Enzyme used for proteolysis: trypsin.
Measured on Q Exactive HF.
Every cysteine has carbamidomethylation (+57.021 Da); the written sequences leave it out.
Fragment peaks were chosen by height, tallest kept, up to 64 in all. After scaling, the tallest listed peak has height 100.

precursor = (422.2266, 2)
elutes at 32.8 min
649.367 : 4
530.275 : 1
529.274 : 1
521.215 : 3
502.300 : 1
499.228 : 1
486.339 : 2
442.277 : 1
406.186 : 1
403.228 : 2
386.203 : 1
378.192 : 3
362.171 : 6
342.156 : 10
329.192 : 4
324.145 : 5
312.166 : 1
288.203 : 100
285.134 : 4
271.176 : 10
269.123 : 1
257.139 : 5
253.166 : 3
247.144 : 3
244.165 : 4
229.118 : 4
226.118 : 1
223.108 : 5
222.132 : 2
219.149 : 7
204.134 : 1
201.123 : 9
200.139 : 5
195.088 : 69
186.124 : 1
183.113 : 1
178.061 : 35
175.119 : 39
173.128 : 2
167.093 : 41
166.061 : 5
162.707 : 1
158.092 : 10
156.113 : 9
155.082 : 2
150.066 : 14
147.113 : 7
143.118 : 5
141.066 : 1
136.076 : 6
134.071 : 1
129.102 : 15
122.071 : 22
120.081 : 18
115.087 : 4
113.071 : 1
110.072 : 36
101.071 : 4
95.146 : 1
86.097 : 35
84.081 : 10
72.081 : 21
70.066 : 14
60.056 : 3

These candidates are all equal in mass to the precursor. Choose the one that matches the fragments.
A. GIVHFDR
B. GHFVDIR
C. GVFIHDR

Which one? B, GHFVDIR. Matched ions (b and y): 1 for A, 7 for B and 1 for C.

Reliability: 0.95
What each peak is:
- y1, 175.119
- y2, 288.203
- y3, 403.228
- y4, 502.300
- y5, 649.367
- b2, 195.088
- b3, 342.156
- y1-NH3, 158.092
- y2-NH3, 271.176
- y3-NH3, 386.203
- b3-H2O, 324.145
- a2, 167.093
- internal DI-CO, 201.123
- internal FV-CO, 219.149
- internal DI, 229.118
- internal FV, 247.144
- internal HF-CO, 257.139
- internal HF, 285.134
- internal FVD, 362.171
- internal HFVD, 499.228
- Imm-V, 72.081
- Imm-L/I, 86.097
- Imm-H, 110.072
- Imm-F, 120.081